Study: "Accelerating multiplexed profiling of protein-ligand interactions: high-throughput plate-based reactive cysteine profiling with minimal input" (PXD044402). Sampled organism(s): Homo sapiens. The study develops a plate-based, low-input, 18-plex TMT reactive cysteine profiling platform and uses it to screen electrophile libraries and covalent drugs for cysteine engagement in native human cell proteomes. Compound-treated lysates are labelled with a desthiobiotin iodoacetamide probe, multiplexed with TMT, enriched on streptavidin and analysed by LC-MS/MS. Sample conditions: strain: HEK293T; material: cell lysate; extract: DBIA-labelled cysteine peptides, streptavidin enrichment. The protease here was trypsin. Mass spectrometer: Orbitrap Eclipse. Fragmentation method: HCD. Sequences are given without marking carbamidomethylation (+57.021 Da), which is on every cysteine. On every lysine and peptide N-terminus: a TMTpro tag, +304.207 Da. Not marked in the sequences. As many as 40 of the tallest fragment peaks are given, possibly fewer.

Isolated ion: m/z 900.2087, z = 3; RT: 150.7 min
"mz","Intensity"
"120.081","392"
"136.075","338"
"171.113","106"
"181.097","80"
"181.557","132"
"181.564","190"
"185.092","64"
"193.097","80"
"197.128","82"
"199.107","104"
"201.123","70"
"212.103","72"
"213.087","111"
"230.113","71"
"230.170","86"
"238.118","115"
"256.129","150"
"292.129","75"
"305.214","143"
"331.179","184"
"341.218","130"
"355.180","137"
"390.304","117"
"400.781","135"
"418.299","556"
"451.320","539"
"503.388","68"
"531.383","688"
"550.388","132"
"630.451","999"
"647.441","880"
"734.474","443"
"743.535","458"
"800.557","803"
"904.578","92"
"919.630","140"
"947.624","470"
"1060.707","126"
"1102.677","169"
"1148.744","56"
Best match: LIVIGFISGYQTPTGLSPVK
Confidence: 0.99
Other candidates: n/a
Monoisotopic mass: 2697.5966 Da | Error: +2.8 ppm | Source protein: Prostaglandin reductase 3 (PTGR3, Q8N4Q0) | Residues: 266-285 | Organism: Homo sapiens | Neutral mass: 2697.604 Da
Assigned peaks: imm. F at 120.081, imm. Y at 136.075, internal IG at 171.113, internal TP-H2O at 181.097, internal SP at 185.092, internal PV at 197.128, internal TP at 199.107, internal IS at 201.123, internal QT-H2O at 212.103, internal QT at 230.113, internal PTG-H2O at 238.118, internal PTG at 256.129, internal YQ at 292.129, cleaved tag at 305.214, a1 at 390.304, b1 at 418.299, y1 at 451.320, a2 at 503.388, b2 at 531.383, y2 at 550.388, b3 at 630.451, y3 at 647.441, y4 at 734.474, b4 at 743.535, b5 at 800.557, y6 at 904.578, a6 at 919.630, b6 at 947.624, b7 at 1060.707, y8 at 1102.677